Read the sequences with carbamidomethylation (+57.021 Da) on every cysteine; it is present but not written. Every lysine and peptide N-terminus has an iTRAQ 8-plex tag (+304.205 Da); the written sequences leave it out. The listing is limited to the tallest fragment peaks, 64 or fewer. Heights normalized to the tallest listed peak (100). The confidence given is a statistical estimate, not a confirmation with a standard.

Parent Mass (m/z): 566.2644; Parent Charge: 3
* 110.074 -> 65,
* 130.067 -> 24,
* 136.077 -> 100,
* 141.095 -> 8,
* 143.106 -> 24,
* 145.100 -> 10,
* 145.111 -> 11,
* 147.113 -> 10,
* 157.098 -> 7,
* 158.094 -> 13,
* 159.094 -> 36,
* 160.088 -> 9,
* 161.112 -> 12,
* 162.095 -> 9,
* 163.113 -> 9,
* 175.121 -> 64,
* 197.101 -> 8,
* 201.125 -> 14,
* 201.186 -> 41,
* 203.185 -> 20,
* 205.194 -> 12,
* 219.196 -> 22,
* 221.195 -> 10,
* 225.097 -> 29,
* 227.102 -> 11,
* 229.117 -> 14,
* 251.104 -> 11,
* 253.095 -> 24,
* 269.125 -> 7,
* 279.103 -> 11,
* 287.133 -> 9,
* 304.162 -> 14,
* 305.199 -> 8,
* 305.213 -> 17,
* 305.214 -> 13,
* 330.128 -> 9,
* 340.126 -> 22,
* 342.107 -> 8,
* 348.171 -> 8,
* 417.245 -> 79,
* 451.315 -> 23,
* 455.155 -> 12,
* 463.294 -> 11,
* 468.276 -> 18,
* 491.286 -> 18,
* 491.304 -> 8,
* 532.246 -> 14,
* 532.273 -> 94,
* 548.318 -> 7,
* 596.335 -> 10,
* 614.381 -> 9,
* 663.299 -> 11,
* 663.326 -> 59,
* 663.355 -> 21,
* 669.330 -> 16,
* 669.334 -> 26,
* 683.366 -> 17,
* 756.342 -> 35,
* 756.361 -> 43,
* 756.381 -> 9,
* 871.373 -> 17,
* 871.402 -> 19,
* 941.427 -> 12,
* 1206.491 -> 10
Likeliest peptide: WGDYDSHDIER
Posterior probability: 99%
Modified residues: only the fixed ones
Molecular formula: C67[13C]7H105N20[15N]O25
Calculated monoisotopic mass: 1695.7796 Da
Precursor mass error: -4.8 ppm
Explained intensity: 55%
Bonds covered: 9 of 10
Measured neutral mass: 1695.771 Da
Residues the ladder does not order: D3-Y4
Peak identities:
* 110.074 -> 65 imm. H,
* 130.067 -> 24 ?,
* 136.077 -> 100 imm. Y,
* 141.095 -> 8 ?,
* 143.106 -> 24 ?,
* 145.100 -> 10 ?,
* 145.111 -> 11 ?,
* 147.113 -> 10 ?,
* 157.098 -> 7 ?,
* 158.094 -> 13 y1-NH3,
* 159.094 -> 36 imm. W,
* 160.088 -> 9 ?,
* 161.112 -> 12 ?,
* 162.095 -> 9 ?,
* 163.113 -> 9 ?,
* 175.121 -> 64 y1,
* 197.101 -> 8 int(SH-CO),
* 201.125 -> 14 int(DI-CO),
* 201.186 -> 41 ?,
* 203.185 -> 20 ?,
* 205.194 -> 12 ?,
* 219.196 -> 22 ?,
* 221.195 -> 10 ?,
* 225.097 -> 29 int(SH),
* 227.102 -> 11 ?,
* 229.117 -> 14 int(DI),
* 251.104 -> 11 ?,
* 253.095 -> 24 int(HD),
* 269.125 -> 7 ?,
* 279.103 -> 11 ?,
* 287.133 -> 9 y2-NH3,
* 304.162 -> 14 y2,
* 305.199 -> 8 ?,
* 305.213 -> 17 cleaved tag,
* 305.214 -> 13 ?,
* 330.128 -> 9 ?,
* 340.126 -> 22 int(DSH),
* 342.107 -> 8 ?,
* 348.171 -> 8 ?,
* 417.245 -> 79 y3,
* 451.315 -> 23 ?,
* 455.155 -> 12 ?,
* 463.294 -> 11 a1,
* 468.276 -> 18 ?,
* 491.286 -> 18 b1,
* 491.304 -> 8 ?,
* 532.246 -> 14 ?,
* 532.273 -> 94 y4,
* 548.318 -> 7 b2,
* 596.335 -> 10 ?,
* 614.381 -> 9 ?,
* 663.299 -> 11 ?,
* 663.326 -> 59 ?,
* 663.355 -> 21 ?,
* 669.330 -> 16 y5,
* 669.334 -> 26 ?,
* 683.366 -> 17 ?,
* 756.342 -> 35 ?,
* 756.361 -> 43 y6,
* 756.381 -> 9 ?,
* 871.373 -> 17 ?,
* 871.402 -> 19 y7,
* 941.427 -> 12 b5,
* 1206.491 -> 10 y10

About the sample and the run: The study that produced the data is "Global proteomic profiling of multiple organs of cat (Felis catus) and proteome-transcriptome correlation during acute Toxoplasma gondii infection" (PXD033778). Taxonomy: Felis catus. Sample conditions: time: 7 days post-infection. enzyme=trypsin. MS used: TripleTOF 5600.